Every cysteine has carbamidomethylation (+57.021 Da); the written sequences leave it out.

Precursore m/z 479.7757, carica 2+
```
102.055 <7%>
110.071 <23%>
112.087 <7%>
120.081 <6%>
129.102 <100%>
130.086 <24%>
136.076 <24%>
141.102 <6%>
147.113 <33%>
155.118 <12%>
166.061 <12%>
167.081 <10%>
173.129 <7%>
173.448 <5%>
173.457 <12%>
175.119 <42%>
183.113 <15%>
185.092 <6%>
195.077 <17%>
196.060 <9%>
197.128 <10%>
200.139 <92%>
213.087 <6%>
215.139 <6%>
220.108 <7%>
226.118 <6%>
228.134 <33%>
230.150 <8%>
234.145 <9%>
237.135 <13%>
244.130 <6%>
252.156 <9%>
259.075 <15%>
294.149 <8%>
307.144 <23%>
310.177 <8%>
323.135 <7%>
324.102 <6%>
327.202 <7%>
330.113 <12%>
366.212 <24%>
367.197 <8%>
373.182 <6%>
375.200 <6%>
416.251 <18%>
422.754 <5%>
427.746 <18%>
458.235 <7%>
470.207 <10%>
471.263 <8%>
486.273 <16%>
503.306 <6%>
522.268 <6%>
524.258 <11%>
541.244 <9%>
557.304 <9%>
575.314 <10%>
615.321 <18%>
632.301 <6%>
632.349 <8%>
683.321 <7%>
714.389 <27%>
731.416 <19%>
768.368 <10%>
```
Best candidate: NIVETARR (very strong, 99%)
Formula: C39H71N15O13 | Mass error: +1.3 ppm | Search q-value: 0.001 | Precursor neutral mass: 957.537 Da | Order taken from the database: T5-R7
Fragment ions: 200.139 (a2), 175.119 (y1), 228.134 (b2), 714.389 (y6-NH3), 366.212 (y6(2+)), 731.416 (y6), 615.321 (y5-NH3), 252.156 (y4(2+)), 471.263 (precursor-NH3(2+)), 632.349 (y5), 310.177 (b3-NH3), 327.202 (b3), 102.055 (immonium E), 458.235 (int. ETAR), 112.087 (immonium R-NH3), 503.306 (y4), 422.754 (y7(2+))

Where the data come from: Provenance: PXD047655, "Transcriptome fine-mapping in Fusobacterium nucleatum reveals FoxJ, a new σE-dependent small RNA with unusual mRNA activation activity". Source organism: Fusobacterium nucleatum subsp. nucleatum ATCC 23726. Peptides were produced with trypsin as the protease. Acquisition details: instrument Orbitrap Fusion, fragmentation HCD.